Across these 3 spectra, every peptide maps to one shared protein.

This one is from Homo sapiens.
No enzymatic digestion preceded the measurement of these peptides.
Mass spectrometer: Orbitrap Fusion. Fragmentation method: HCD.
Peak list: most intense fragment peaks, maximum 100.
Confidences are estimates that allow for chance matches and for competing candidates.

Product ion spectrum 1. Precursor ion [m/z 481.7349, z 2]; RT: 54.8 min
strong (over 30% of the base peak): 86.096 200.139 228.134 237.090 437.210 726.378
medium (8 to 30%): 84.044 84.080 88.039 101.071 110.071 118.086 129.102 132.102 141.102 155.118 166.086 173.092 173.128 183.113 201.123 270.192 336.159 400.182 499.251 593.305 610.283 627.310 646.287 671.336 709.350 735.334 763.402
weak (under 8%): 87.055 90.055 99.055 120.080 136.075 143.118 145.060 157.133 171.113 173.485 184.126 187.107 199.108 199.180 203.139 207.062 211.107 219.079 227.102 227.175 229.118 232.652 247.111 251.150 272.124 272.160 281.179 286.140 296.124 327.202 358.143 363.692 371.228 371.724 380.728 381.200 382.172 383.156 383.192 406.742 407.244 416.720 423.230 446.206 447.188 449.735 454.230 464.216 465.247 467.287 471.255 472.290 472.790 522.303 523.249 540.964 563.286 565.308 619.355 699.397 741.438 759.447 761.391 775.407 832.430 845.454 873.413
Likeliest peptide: NIGDVQVM[+15.9949]A (firm, 99%)
Fragment annotation: 90.055: y1 | 237.090: y2 | 336.159: y3 | 464.216: y4 | 563.286: y5 | 735.334: y7 | 228.134: b2 | 400.182: b4 | 499.251: b5 | 627.310: b6 | 726.378: b7 | 873.413: b8 | 173.092: y2-64 | 219.079: y2-18 | 272.160: y3-64 | 446.206: y4-18 | 447.188: y4-17 | 671.336: y7-64 | 211.107: b2-17 | 382.172: b4-18 | 383.156: b4-17 | 610.283: b6-17 | 709.350: b7-17 | 87.055: a1 | 200.139: a2 | 471.255: a5 | 449.735: parent-64^2+ | 143.118: int(IG-28) | 171.113: int(IG) | 247.111: int(VM[+15.9949]) | 272.124: int(GDV) | 286.140: int(IGD) | 327.202: int(VQV) | 84.044: imm Q-17 | 86.096: imm L/I | 88.039: imm D | 101.071: imm Q

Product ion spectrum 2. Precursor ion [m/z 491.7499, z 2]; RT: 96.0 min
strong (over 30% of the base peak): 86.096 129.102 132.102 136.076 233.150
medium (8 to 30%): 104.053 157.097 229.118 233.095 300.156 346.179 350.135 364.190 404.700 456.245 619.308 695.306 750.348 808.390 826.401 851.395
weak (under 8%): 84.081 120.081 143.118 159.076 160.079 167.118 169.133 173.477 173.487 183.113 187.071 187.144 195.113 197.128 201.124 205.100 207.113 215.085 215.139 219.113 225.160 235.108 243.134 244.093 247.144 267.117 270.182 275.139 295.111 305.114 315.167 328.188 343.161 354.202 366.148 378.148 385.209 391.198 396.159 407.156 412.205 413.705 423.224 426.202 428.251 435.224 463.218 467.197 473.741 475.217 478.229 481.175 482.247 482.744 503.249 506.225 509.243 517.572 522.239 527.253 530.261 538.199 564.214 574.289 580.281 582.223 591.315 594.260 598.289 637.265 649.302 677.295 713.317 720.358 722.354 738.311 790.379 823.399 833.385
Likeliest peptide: GVIDAYMTL (firm, 99%)
Fragment annotation: 132.102: y1 | 233.150: y2 | 364.190: y3 | 527.253: y4 | 598.289: y5 | 713.317: y6 | 826.401: y7 | 157.097: b2 | 270.182: b3 | 385.209: b4 | 456.245: b5 | 619.308: b6 | 750.348: b7 | 851.395: b8 | 215.139: y2-18 | 346.179: y3-18 | 509.243: y4-18 | 580.281: y5-18 | 695.306: y6-18 | 808.390: y7-18 | 833.385: b8-18 | 129.102: a2 | 428.251: a5 | 591.315: a6 | 722.354: a7 | 823.399: a8 | 482.744: parent-18^2+ | 159.076: int(DA-28) | 187.071: int(DA) | 201.124: int(ID-28) | 205.100: int(MT-28) | 207.113: int(AY-28) | 215.085: int(MT-18) | 229.118: int(ID) | 233.095: int(MT) | 235.108: int(AY) | 267.117: int(YM-28) | 295.111: int(YM) | 300.156: int(IDA) | 328.188: int(VID) | 350.135: int(DAY) | 366.148: int(AYM) | 378.148: int(YMT-18) | 396.159: int(YMT) | 463.218: int(IDAY) | 467.197: int(AYMT) | 481.175: int(DAYM) | 86.096: imm L/I | 104.053: imm M | 136.076: imm Y

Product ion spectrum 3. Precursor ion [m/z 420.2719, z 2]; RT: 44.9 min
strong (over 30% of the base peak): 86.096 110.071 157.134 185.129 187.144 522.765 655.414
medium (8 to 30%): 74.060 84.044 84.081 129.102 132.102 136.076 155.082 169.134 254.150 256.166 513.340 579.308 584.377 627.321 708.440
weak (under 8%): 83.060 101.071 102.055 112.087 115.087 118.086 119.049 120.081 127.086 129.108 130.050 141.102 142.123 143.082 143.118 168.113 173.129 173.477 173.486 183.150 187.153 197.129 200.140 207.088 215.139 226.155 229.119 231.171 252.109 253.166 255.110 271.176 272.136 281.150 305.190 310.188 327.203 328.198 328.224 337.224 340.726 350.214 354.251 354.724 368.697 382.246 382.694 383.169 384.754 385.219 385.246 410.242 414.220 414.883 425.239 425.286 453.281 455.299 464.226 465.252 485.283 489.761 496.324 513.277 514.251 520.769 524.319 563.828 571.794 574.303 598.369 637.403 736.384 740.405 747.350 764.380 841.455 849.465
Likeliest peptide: ALAAKGPVL (firm, 99%)
Fragment annotation: 132.102: y1 | 231.171: y2 | 328.224: y3 | 385.246: y4 | 513.340: y5 | 584.377: y6 | 655.414: y7 | 384.754: y8^2+ | 185.129: b2 | 256.166: b3 | 327.203: b4 | 455.299: b5 | 305.190: b7^2+ | 708.440: b8 | 354.724: b8^2+ | 157.134: a2 | 115.087: int(AA-28) | 127.086: int(GP-28) | 143.082: int(AA) | 155.082: int(GP) | 169.134: int(PV-28) | 197.129: int(PV) | 200.140: int(AK) | 254.150: int(GPV) | 271.176: int(AAK) | 328.198: int(AAKG) | 382.246: int(KGPV) | 84.081: imm K-17 | 86.096: imm L/I

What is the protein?
DNA-dependent protein kinase catalytic subunit (PRKDC, P78527).